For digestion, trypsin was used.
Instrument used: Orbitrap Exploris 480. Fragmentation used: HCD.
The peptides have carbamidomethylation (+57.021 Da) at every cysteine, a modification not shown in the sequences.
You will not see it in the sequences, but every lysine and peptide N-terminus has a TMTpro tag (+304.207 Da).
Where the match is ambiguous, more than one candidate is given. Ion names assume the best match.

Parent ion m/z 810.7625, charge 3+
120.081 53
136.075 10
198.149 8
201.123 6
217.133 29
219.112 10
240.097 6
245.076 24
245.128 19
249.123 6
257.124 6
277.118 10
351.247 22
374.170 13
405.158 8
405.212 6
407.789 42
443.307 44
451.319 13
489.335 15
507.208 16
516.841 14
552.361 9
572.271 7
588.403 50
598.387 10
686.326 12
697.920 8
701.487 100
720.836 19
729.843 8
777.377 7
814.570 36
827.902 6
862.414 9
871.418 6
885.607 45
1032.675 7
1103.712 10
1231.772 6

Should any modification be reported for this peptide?
No, none.

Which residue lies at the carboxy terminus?
D, that is, aspartate.

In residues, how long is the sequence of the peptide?
Peptide length = 18 residues.

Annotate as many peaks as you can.
y4: 507.21
b2 +AL: 489.34
b3 +V: 588.40
b4 +L: 701.49
b5 +I: 814.57
b6 +A: 885.61
b7 +F: 1032.68
b8 +A: 1103.71
b9 +Q: 1231.77
y2-H2O: 245.08
int PF-CO: 217.13
int AF: 219.11
int PF: 245.13
int FE-CO: 249.12
int QQ: 257.12
int FE: 277.12
int PFE: 374.17
int CPF: 405.16
int QYL: 405.21
F immonium: 120.08
Y immonium: 136.08

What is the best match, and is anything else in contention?
ALVLIAFAQYLQQCPFED (99%)

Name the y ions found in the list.
y4.

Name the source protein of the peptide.
Albumin (ALB, P02768), residues 45 to 62.

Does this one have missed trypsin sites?
No, none.

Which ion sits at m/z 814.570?
The annotation at m/z 814.570 is b5, which stands for the first 5 residues (ALVLI), charge 1+.